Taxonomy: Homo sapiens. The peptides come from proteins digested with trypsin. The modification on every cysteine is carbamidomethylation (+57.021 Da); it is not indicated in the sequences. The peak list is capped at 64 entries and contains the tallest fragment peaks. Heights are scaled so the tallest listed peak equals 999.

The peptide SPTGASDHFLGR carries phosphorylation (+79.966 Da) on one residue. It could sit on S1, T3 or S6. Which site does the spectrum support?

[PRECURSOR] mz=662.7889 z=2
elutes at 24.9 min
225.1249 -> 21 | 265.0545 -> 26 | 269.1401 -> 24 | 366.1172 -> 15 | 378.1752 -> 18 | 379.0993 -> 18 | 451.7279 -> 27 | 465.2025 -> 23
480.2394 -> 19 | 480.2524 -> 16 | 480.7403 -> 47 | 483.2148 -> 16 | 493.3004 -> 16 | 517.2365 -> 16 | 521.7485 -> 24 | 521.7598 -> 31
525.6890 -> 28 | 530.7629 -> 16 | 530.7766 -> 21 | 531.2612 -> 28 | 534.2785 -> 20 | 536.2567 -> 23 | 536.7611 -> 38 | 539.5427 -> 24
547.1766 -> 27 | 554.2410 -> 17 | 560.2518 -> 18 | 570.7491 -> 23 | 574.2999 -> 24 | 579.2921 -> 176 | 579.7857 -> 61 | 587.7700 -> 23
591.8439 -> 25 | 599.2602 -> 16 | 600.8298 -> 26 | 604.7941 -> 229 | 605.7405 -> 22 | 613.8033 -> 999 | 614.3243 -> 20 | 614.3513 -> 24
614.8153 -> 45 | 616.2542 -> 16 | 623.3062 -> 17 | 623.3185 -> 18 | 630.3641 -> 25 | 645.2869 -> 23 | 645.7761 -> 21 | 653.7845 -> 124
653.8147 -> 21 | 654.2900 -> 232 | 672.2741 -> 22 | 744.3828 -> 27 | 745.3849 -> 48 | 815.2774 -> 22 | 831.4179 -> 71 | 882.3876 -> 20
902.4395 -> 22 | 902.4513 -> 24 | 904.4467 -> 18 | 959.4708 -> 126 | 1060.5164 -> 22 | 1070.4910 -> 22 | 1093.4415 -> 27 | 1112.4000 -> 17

Site = S1; peptide = S(ph)PTGASDHFLGR. The site that agrees with b2 at 265.0545, y11(2+) at 579.2921 and y10 at 1060.5164 is S1 and not T3. ion(s): y11(2+) at 579.2921, y7 at 831.4179 and y9 at 959.4708 | fits: S1 | does not fit: S6.

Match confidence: 99%
Identified fragments: 744.3828 (y6), 831.4179 (y7), 902.4513 (y8), 451.7279 (y8(2+)), 959.4708 (y9), 480.2394 (y9(2+)), 1060.5164 (y10), 530.7629 (y10(2+)), 579.2921 (y11(2+)), 265.0545 (b2), 1093.4415 (b10), 521.7598 (y10-H2O(2+)), 483.2148 (b6-H3PO4), 815.2774 (b8-H2O), 882.3876 (b9-H3PO4), 613.8033 (precursor-H3PO4(2+)), 653.7845 (precursor-H2O(2+))